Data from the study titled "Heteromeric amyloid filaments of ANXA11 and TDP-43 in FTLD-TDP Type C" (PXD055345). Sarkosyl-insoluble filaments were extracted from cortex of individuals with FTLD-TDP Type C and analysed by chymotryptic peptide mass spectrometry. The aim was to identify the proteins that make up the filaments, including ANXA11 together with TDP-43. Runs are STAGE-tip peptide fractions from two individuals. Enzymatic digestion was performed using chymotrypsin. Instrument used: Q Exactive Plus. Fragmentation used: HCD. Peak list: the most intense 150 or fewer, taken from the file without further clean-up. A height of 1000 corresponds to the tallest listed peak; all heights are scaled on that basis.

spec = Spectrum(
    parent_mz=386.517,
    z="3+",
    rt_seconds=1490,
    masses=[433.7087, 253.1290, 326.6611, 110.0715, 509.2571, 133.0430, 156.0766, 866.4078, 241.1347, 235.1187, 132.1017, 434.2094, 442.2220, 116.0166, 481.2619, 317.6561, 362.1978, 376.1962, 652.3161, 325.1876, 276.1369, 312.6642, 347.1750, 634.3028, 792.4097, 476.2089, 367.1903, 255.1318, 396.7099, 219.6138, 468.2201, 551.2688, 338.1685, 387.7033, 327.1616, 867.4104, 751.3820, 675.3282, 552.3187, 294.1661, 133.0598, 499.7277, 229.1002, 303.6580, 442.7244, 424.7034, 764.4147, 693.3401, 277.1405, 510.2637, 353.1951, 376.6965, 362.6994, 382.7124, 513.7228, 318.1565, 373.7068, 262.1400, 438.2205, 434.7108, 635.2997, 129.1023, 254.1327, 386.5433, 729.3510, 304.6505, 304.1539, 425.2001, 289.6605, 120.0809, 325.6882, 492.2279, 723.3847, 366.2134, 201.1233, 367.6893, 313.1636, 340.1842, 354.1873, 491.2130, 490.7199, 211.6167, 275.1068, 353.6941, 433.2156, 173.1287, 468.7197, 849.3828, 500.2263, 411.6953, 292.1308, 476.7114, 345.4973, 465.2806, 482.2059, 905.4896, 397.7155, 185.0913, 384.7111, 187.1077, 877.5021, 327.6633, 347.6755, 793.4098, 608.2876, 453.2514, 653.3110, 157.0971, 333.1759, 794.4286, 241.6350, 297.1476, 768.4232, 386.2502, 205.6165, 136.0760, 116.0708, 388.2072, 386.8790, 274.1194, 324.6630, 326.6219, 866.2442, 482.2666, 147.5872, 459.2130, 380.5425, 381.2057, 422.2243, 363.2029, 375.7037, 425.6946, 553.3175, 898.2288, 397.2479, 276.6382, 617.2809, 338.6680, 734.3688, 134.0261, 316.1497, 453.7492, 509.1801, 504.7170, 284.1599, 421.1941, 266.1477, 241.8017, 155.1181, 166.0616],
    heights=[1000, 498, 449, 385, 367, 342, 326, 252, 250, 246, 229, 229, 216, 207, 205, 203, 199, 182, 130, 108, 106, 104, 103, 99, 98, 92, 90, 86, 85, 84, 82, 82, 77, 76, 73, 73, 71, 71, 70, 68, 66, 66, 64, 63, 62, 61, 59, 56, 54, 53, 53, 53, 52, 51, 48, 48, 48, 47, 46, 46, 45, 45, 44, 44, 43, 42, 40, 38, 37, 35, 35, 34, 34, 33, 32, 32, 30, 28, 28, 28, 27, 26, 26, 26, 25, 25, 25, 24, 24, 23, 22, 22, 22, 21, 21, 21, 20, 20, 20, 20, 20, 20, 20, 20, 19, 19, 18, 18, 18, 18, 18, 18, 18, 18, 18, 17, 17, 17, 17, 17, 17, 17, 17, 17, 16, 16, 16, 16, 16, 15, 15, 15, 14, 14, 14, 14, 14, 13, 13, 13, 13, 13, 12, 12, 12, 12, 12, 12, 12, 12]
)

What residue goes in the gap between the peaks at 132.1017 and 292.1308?
A difference of 160.0291 is observed; it matches cysteine (C) with carbamidomethylation, residue mass 160.0306.

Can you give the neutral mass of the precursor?
1156.529 Da. Working: subtract the proton mass 1.00728 from the m/z, then multiply by 3.

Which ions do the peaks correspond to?
132.1017: y1; 292.1308: y2; 294.1661: b2; 147.5872: b2 2+; 422.2243: b3; 211.6167: b3 2+; 551.2688: b4; 276.1369: b4 2+; 652.3161: b5; 326.6611: b5 2+; 751.3820: b6; 376.1962: b6 2+; 866.4078: b7; 433.7087: b7 2+; 513.7228: b8 2+; 274.1194: y2-H2O; 634.3028: b5-H2O; 317.6561: b5-H2O 2+; 367.1903: b6-H2O 2+; 849.3828: b7-NH3; 424.7034: b7-H2O 2+; 504.7170: b8-H2O 2+; 723.3847: a6; 316.1497: internal-TVD; 110.0715: imm. H; 133.0430: imm. C(cam); 276.6382: b4 2+ M+1; 318.1565: b5-H2O 2+ M+1; 327.1616: b5 2+ M+1; 327.6633: b5 2+ M+2; 367.6893: b6-H2O 2+ M+1; 376.6965: b6 2+ M+1; 434.2094: b7 2+ M+1; 434.7108: b7 2+ M+2; 867.4104: b7 M+1

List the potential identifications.
1. HRQETVDC(+57.02)L (prob. 99%)

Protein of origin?
Calcium/calmodulin-dependent protein kinase type II subunit delta (CAMK2D, Q13557), residues 283 to 291 (not unique: other genes encoding it, 1).